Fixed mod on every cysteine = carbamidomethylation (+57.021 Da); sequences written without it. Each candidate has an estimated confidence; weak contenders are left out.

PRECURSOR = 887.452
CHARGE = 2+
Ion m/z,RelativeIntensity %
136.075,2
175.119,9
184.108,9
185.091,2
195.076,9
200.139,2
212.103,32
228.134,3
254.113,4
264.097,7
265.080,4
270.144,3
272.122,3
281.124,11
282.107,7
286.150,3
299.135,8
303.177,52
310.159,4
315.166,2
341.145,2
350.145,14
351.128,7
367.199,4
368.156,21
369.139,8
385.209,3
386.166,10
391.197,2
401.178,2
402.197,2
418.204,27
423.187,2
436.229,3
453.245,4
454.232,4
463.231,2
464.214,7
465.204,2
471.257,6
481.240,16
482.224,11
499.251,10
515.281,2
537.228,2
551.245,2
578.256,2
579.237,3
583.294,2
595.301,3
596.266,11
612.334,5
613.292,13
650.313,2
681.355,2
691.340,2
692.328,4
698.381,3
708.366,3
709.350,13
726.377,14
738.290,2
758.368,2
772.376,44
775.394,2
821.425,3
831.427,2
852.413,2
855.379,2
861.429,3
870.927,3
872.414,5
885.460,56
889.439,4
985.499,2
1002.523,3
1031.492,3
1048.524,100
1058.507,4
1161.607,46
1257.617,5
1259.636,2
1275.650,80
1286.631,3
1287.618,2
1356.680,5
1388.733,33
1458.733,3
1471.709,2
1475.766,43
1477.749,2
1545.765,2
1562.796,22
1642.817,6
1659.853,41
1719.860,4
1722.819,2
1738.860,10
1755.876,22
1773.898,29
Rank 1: NPSSLNLYLK(bio)DQR 0.90
Mods: biotinylation on K10
Calculated mass: 1772.8880 Da
Explained intensity: 83%
Backbone bonds with an ion: 12 of 12
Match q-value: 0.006
Measured neutral mass: 1772.889 Da
Matched peaks:
m/z 136.075: Y immonium
m/z 175.119: y1
m/z 184.108: a2
m/z 185.091: internal PS
m/z 195.076: b2-NH3
m/z 200.139: internal LN-CO
m/z 212.103: b2
m/z 228.134: internal LN
m/z 254.113: internal PSS-H2O
m/z 272.122: internal PSS
m/z 281.124: b3-H2O
m/z 282.107: b3-NH3
m/z 286.150: y2-NH3
m/z 299.135: b3
m/z 303.177: y2
m/z 315.166: internal SLN
m/z 368.156: b4-H2O
m/z 369.139: b4-NH3
m/z 385.209: internal PSSL
m/z 386.166: b4
m/z 391.197: internal NLY
m/z 401.178: y3-NH3
m/z 402.197: internal SSLN
m/z 418.204: y3
m/z 471.257: a5
m/z 481.240: b5-H2O
m/z 482.224: b5-NH3
m/z 499.251: b5
m/z 583.294: internal LK(bio)D
m/z 596.266: b6-NH3
m/z 612.334: internal PSSLNL
m/z 613.292: b6
m/z 698.381: a7
m/z 708.366: b7-H2O
m/z 709.350: b7-NH3
m/z 726.377: b7
m/z 772.376: y4
m/z 821.425: y12-H2O²⁺
m/z 872.414: b8-NH3
m/z 885.460: y5
m/z 889.439: b8
m/z 985.499: b9-NH3
m/z 1002.523: b9
m/z 1031.492: y6-NH3
m/z 1048.524: y6
m/z 1161.607: y7
m/z 1275.650: y8
m/z 1388.733: y9
m/z 1458.733: y10-NH3
m/z 1475.766: y10
m/z 1545.765: y11-NH3
m/z 1562.796: y11
m/z 1642.817: y12-NH3
m/z 1659.853: y12
m/z 1773.898: prec

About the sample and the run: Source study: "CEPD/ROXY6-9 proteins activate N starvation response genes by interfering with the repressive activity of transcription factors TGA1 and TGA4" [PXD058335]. The sample was obtained from Arabidopsis thaliana. Sample details: strain: Col-0; material: root; treatment: biotin 150 µM, 1 h; extract: streptavidin pull-down of biotinylated proteins. Proteolysis: trypsin. The measurements were made on Q Exactive HF. Charge deconvolution was applied to those fragments whose charge was readable.